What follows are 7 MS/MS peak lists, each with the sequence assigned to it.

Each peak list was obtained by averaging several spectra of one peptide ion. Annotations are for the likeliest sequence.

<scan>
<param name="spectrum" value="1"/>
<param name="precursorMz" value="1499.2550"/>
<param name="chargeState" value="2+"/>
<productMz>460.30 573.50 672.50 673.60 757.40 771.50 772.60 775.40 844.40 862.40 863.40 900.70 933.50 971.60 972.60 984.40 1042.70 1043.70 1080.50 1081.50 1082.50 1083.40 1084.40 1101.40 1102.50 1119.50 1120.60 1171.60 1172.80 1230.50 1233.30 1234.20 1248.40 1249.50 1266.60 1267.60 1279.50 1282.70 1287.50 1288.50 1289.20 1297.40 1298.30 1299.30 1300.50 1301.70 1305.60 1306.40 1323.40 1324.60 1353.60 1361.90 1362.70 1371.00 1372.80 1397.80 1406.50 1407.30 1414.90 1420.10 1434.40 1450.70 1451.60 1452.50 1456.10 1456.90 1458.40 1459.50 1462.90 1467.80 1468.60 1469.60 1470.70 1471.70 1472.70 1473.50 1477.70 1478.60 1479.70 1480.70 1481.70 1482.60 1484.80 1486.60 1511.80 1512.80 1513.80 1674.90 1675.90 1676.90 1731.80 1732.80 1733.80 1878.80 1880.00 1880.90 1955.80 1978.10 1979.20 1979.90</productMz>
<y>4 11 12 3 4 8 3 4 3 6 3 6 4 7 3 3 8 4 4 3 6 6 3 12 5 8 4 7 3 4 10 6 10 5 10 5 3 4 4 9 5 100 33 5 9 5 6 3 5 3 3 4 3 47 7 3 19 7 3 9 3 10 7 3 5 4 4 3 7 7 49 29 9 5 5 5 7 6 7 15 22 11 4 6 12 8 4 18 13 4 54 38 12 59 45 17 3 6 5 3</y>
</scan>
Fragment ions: y4 460.30 | y5 +L 573.50 | y6 +V 672.50 | y7 +V 771.50 | y8 +E 900.70 | y9 +A 971.60 | y10 +A 1042.70 | y11 +E 1171.60 | y12 +E 1300.50 | y13 +N 1414.90 | y14 +P 1511.80 | y15 +Y 1674.90 | y16 +G 1731.80 | y17 +F 1878.80 | y18 +V 1978.10 | y24(2+) 1297.40 | y25(2+) +F 1371.00 | y26(2+) +A 1406.50 | b7 775.40 | b8 +S 862.40 | b11 +TGV 1119.50 | b12 +F 1266.60 | b14 +GY 1486.60 | b18 1955.80 | y12-H2O 1282.70 | b7-H2O 757.40 | b8-H2O 844.40 | b11-H2O 1101.40 | b13-H2O 1305.60 | b14-H2O 1468.60 | b12-H2O or y23(2+) 1248.40 | y6 iso1 673.60 | y7 iso1 772.60 | b8 iso1 863.40 | y9 iso1 972.60 | y10 iso1 1043.70 | b11-H2O iso1 1102.50 | b11 iso1 1120.60 | b12 iso1 1267.60 | y12 iso1 1301.70 | b13-H2O iso1 1306.40 | b14-H2O iso1 1469.60 | y14 iso1 1512.80 | y15 iso1 1675.90 | y16 iso1 1732.80 | y17 iso1 1880.00 | y18 iso1 1979.20
Candidates: {"SVAFPC[Carbamidomethyl]ISTGVFGYPNEEAAEVVLATLR": 0.99}
Chemical formula: C135H209N33O42S | Theoretical neutral mass: 2996.4954 Da | Source protein: ADP-ribose glycohydrolase MACROD1 (Macrod1, Q8K4G6) | Order not fixed by the main ion series: S1-V2, P5-I7, T9-G10, A25-R28

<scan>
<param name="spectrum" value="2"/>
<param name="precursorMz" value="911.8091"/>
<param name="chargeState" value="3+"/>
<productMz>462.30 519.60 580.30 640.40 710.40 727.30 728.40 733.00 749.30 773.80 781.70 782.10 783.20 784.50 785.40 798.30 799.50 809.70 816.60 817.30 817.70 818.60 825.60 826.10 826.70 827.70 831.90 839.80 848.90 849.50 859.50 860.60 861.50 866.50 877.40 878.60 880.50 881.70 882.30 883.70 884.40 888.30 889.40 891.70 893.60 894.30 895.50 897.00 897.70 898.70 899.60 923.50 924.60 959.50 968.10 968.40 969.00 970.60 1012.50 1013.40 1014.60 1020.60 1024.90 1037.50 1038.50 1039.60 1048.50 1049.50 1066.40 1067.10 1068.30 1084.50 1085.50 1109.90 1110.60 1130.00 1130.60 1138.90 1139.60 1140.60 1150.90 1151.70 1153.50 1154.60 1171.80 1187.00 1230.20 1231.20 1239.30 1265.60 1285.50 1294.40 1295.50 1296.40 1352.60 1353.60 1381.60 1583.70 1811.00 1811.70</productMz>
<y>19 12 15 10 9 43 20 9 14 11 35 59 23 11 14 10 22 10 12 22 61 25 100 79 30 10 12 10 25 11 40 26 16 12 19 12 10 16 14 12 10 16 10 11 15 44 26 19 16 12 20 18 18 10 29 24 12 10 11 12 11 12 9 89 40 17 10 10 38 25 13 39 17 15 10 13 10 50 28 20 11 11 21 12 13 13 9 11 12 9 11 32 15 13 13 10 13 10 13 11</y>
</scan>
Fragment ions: y6 580.30 | y7 +F 727.30 | y9 +PV 923.50 | y10 +N 1037.50 | y12 +DL 1265.60 | y13 +S 1352.60 | y15(2+) +PI 782.10 | y16(2+) +S 825.60 | y19(2+) +ITA 968.10 | y20(2+) +I 1024.90 | y22(2+) +GN 1109.90 | y23(2+) +G 1138.90 | b9 799.50 | b11 +IT 1013.40 | b12 +A 1084.50 | b13 +S 1171.80 | b15 +PI 1381.60 | b17 +SD 1583.70 | b18(2+) +L 848.90 | b19 +N 1811.00 | b27(2+) 1294.40 | b13-H2O 1153.50 | y7 iso1 728.40 | y10 iso1 1038.50 | b12 iso1 1085.50 | b13-H2O iso1 1154.60 | y13 iso1 1353.60
Candidates: {"SVASIGGNIITASPISDLNPVFM[Oxidation]ASGAK": 0.99}
Chemical formula: C119H197N31O40S | Theoretical neutral mass: 2732.4055 Da | Source protein: Xanthine dehydrogenase/oxidase (Xdh, P22985) | Order not fixed by the main ion series: S1-I5, G7-N8, I10-T11, P14-I15, P20-V21, M23-A27

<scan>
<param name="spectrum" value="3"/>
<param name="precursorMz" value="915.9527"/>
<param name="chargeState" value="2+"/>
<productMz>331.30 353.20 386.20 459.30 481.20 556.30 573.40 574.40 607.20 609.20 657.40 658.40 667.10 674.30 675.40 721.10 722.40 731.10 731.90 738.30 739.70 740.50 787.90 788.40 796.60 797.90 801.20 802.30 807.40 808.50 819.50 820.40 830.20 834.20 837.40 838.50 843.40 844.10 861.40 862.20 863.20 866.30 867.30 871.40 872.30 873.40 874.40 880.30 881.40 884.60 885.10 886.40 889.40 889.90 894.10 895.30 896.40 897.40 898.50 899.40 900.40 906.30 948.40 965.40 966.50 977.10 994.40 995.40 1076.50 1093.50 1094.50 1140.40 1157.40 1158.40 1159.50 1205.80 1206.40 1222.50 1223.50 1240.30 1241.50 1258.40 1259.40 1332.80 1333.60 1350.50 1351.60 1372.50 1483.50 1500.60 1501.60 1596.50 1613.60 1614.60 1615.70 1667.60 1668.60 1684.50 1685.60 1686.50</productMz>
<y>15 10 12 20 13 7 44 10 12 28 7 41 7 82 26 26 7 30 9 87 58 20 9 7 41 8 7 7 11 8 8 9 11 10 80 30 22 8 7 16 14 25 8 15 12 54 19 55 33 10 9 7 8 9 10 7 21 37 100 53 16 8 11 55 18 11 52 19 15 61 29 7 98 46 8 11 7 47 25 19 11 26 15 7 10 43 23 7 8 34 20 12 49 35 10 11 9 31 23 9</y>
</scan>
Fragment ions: y3 +LAK 331.30 | y4 +Q 459.30 | y5 +N 573.40 | y6 +T 674.30 | y7 +Y 837.40 | y8 +Q 965.40 | y9 +Q 1093.50 | y10 +E 1222.50 | y11 +Q 1350.50 | y12(2+) +Q 739.70 | y13(2+) +L 796.60 | b3 +Q[Gln->pyro-Glu]QL 353.20 | b4 +Q 481.20 | b5 +Q 609.20 | b6 +E 738.30 | b7 +Q 866.30 | b8 +Q 994.40 | b9 +Y 1157.40 | b10 +T 1258.40 | b11 +N 1372.50 | b12 +Q 1500.60 | b13 +L 1613.60 | y5-NH3 556.30 | y6-NH3 657.40 | y8-NH3 948.40 | y9-NH3 1076.50 | y11-NH3 1333.60 | b9-NH3 1140.40 | b12-NH3 1483.50 | b14-NH3 1667.60 | y5 iso1 574.40 | y6 iso1 675.40 | y7 iso1 838.50 | b7 iso1 867.30 | y8 iso1 966.50 | b8 iso1 995.40 | y9 iso1 1094.50 | b9 iso1 1158.40 | y10 iso1 1223.50 | b10 iso1 1259.40 | y11 iso1 1351.60 | b12 iso1 1501.60 | b13 iso1 1614.60 | b14-NH3 iso1 1668.60
Candidates: {"Q[Gln->pyro-Glu]QLQQEQQYTNQLAK": 0.99}
Chemical formula: C78H123N23O28 | Theoretical neutral mass: 1829.8908 Da | Source protein: Syntaxin-7 (Stx7, O70257) | Order not fixed by the main ion series: Q1-Q2, A14-K15

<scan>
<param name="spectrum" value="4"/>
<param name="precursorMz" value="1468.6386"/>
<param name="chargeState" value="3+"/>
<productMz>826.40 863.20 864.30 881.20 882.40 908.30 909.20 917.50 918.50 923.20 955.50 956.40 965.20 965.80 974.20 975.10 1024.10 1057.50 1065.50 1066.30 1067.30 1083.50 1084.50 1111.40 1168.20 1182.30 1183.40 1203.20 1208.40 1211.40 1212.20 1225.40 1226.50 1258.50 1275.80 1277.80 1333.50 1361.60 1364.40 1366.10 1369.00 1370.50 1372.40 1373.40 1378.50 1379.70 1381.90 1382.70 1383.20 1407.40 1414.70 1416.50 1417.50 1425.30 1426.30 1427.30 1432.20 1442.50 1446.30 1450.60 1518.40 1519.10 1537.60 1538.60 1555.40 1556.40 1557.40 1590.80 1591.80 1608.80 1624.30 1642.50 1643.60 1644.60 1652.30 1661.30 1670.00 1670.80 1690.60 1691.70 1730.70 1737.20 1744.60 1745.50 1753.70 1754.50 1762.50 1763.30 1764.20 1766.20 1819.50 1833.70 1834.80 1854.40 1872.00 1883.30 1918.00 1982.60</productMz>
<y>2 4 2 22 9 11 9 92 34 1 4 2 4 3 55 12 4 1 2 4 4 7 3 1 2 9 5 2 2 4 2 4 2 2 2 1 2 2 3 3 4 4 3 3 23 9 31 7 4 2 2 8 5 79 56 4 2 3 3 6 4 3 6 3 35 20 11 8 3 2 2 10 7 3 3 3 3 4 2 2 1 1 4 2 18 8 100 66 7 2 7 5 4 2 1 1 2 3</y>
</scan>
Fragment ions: y7 826.40 | y10 +VQE 1182.30 | y12 +PV 1378.50 | y16 1833.70 | y16(2+) 917.50 | y17(2+) +L 974.20 | y22(2+) 1211.40 | y25(2+) +PDQ 1381.90 | y26(2+) +S 1425.30 | y33(2+) 1762.50 | b6 881.20 | b9 +PSC[Carbamidomethyl] 1225.40 | b13 1555.40 | b14 +S 1642.50 | b17 +PDQ 1982.60 | y9-NH3 1066.30 | b6-H2O 863.20 | y26-NH3(2+) or y26-H2O(2+) 1416.50 | y33-NH3(2+) or y33-H2O(2+) 1753.70 | b6-H2O iso1 864.30 | y10 iso1 1183.40 | b9 iso1 1226.50 | y12 iso1 1379.70 | b13 iso1 1556.40 | b14 iso1 1643.60 | y16 iso1 1834.80
Candidates: {"WEYC[Carbamidomethyl]EIPSC[Carbamidomethyl]GSSVSPDQSDSSVLPEQTPVVQEC[Carbamidomethyl]YQGNGK": 0.99}
Chemical formula: C185H279N49O70S3 | Theoretical neutral mass: 4402.8940 Da | Source protein: Plasminogen (Plg, Q01177) | Order not fixed by the main ion series: W1-I6, P7-C9, G10-V13, P15-Q17, S18-V22, P24-T27, P28-V29, V30-E32, C33-K39

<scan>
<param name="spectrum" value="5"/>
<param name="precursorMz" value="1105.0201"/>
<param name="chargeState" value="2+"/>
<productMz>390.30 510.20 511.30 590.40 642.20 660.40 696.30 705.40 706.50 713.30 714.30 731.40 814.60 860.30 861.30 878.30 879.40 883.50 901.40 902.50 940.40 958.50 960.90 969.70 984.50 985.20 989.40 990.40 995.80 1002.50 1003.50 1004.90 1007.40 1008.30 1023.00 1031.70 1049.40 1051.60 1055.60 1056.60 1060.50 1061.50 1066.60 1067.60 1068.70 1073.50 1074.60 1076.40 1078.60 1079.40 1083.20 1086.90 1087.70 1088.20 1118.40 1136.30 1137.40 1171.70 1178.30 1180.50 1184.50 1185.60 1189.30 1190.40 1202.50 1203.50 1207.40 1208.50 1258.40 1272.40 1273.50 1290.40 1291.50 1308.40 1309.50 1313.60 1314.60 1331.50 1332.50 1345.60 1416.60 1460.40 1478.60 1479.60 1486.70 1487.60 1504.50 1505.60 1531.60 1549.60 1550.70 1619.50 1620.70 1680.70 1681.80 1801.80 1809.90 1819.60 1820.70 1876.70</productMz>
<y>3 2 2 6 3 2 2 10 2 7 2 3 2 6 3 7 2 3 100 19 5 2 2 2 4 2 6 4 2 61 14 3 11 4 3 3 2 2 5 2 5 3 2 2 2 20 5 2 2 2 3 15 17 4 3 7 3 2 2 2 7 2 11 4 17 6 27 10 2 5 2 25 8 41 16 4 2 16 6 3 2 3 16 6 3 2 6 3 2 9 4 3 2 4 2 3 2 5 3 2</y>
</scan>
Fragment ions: y7 705.40 | y9 +PV 901.40 | y10 +T 1002.50 | y11 +A 1073.50 | y12 +E 1202.50 | y13 +E 1331.50 | y14 +F 1478.60 | y15 +A 1549.60 | y16 +M 1680.70 | y19(2+) +AQE 1004.90 | b8 878.30 | b9 +E 1007.40 | b10 +E 1136.30 | b11 +A 1207.40 | b12 +T 1308.40 | b14 +PV 1504.50 | b15 +D 1619.50 | b17 +SL 1819.60 | b18 +G 1876.70 | y10-H2O 984.50 | y12-H2O 1184.50 | y13-H2O 1313.60 | y15-H2O 1531.60 | b6-H2O 642.20 | b7-H2O 713.30 | b8-H2O 860.30 | b9-H2O 989.40 | b10-H2O 1118.40 | b11-H2O 1189.30 | b12-H2O 1290.40 | b14-H2O 1486.70 | b17-H2O 1801.80 | y7 iso1 706.50 | b8 iso1 879.40 | y9 iso1 902.50 | y10 iso1 1003.50 | b9 iso1 1008.30 | y11 iso1 1074.60 | b10 iso1 1137.40 | y12-H2O iso1 1185.60 | y12 iso1 1203.50 | b11 iso1 1208.50 | b12 iso1 1309.50 | y13 iso1 1332.50 | y14 iso1 1479.60 | b14 iso1 1505.60 | y15 iso1 1550.70 | b15 iso1 1620.70 | y16 iso1 1681.80 | b17 iso1 1820.70
Candidates: {"SLAQEMAFEEATPVDSLGGEK": 0.99}
Chemical formula: C94H149N23O36S | Theoretical neutral mass: 2208.0256 Da | Order not fixed by the main ion series: S1-L2, A3-E5, P13-V14, S16-L17, G19-K21

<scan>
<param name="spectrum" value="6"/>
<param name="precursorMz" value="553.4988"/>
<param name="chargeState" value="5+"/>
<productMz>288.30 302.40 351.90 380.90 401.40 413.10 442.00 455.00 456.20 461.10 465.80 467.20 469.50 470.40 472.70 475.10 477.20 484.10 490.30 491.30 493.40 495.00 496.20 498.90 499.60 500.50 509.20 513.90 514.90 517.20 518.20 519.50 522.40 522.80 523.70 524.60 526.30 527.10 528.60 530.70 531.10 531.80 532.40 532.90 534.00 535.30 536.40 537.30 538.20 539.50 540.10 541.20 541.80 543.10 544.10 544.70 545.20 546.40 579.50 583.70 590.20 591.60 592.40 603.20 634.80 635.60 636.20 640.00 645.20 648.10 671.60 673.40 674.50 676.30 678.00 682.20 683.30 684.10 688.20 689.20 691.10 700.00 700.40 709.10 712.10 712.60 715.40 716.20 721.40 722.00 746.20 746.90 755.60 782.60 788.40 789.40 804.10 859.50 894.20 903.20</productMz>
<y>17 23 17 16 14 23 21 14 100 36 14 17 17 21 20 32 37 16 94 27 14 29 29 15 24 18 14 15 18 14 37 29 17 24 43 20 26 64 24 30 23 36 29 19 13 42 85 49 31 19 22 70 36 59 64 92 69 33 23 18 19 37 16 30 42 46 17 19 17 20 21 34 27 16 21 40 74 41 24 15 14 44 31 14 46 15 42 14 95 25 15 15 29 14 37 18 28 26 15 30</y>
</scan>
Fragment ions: y2 +IR 288.30 | y3 +I 401.40 | y6 +GSQ 673.40 | y7 +D 788.40 | y8 +A 859.50 | y13(2+) 634.80 | y14(2+) +P 683.30 | y14(3+) 456.20 | y15(2+) +G 712.10 | y15(3+) 475.10 | y16(2+) +S 755.60 | y17(2+) +P 804.10 | y19(2+) +PT 903.20 | b4 490.30 | b5(2+) +I 302.40 | b6(2+) +V 351.90 | b10(2+) 579.50 | b12(2+) +PS 671.60 | b13(2+) +G 700.00 | b4 iso1 491.30 | y7 iso1 789.40
Candidates: {"VRPHIVEKPTPSGPSGGAHADGSQIIR": 0.99}
Chemical formula: C119H195N39O37 | Theoretical neutral mass: 2762.4576 Da | Order not fixed by the main ion series: V1-H4, E7-K8, P9-T10, S15-H19, G22-Q24, I26-R27

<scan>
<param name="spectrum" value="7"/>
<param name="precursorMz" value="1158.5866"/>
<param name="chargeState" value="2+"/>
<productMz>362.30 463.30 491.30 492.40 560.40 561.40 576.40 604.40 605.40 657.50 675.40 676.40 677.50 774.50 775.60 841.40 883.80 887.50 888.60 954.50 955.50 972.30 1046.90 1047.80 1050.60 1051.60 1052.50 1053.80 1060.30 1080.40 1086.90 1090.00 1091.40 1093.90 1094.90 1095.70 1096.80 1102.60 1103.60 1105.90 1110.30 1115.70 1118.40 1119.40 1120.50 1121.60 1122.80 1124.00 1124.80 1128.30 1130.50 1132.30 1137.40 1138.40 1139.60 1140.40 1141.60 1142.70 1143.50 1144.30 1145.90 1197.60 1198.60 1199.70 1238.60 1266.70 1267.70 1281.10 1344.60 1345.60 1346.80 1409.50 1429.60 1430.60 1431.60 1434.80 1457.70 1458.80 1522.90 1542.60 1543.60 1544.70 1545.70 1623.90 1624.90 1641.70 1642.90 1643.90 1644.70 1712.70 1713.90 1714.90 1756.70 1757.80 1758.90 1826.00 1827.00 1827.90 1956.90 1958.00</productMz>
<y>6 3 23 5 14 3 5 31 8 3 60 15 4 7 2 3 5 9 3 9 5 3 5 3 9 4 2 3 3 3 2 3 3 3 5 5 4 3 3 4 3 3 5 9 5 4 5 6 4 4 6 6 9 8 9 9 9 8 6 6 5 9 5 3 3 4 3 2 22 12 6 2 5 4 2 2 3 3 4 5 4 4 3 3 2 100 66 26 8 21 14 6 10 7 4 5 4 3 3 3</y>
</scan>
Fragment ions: y5 560.40 | y7 +VD 774.50 | y8 +L 887.50 | y9 +Y 1050.60 | y10 +F 1197.60 | y11 +F 1344.60 | y12 +I 1457.70 | y14 +PS 1641.70 | y15 +A 1712.70 | y16 +L 1826.00 | b3 +Q[Gln->pyro-Glu]LH 362.30 | b4 +E 491.30 | b5 +L 604.40 | b10 1119.40 | b11 +F 1266.70 | b12 +Y 1429.60 | b15 +LVD 1756.70 | b17 +AE 1956.90 | b8-H2O 841.40 | b9-H2O 954.50 | b10-NH3 1102.60 | a4 463.30 | a5 576.40 | y6 or b6 675.40 | b4 iso1 492.40 | y5 iso1 561.40 | b5 iso1 605.40 | y7 iso1 775.60 | y8 iso1 888.60 | y9 iso1 1051.60 | b10 iso1 1120.50 | y10 iso1 1198.60 | b11 iso1 1267.70 | y11 iso1 1345.60 | b12 iso1 1430.60 | y12 iso1 1458.80 | b15 iso1 1757.80 | y16 iso1 1827.00 | b17 iso1 1958.00
Candidates: {"Q[Gln->pyro-Glu]LHELAPSIFFYLVDAEQGR": 0.99}
Chemical formula: C108H158N26O31 | Theoretical neutral mass: 2315.1586 Da | Order not fixed by the main ion series: Q1-H3, P7-S8, V14-D15, A16-E17, Q18-R20

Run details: The biological source of the sample is Rattus norvegicus. Fragmentation = CID. Fragments were measured at unit resolution, so match them within 0.5 m/z.